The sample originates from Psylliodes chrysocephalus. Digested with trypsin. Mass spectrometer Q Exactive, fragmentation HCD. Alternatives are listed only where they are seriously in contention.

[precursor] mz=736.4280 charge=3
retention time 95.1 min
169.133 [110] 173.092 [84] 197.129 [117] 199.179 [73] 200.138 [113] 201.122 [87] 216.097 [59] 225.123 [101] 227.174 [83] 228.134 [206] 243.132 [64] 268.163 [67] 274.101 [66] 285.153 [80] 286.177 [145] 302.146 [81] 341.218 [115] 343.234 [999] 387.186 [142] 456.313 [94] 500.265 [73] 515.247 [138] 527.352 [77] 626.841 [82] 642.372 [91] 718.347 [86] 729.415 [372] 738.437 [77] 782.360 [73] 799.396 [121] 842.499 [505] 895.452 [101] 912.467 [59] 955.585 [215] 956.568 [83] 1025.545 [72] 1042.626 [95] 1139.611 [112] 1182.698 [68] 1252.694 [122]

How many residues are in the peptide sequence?
21 residues.

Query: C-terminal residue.
The residue is lysine (K).

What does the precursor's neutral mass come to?
(m/z − 1.00728) × 3 = 2206.262 Da.

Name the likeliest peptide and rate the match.
ADTNLGNLLLNLILSDAIPVK
Reliability: 0.99

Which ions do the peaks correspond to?
343.234: y3
456.313: y4
527.352: y5
642.372: y6
729.415: y7
842.499: y8
955.585: y9
1182.698: y11
515.247: b5
799.396: b8
912.467: b9
1025.545: b10
1139.611: b11
1252.694: b12
782.360: b8-NH3
895.452: b9-NH3
169.133: internal-PV-CO
197.129: internal-PV
199.179: internal-LL-CO
200.138: internal-NL-CO
201.122: internal-LS
216.097: internal-TN
227.174: internal-LL
228.134: internal-NL
285.153: internal-NLG
341.218: internal-NLL
387.186: internal-LSDA

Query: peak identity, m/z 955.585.
m/z 955.585, ion y9, the last 9 residues (ILSDAIPVK), charge 1+.

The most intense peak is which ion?
Peak at m/z 343.234, assigned y3: the last 3 residues (PVK), charge 1+.

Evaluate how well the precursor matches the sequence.
m/z calculated: 736.4264. Resulting error: +2.2 ppm.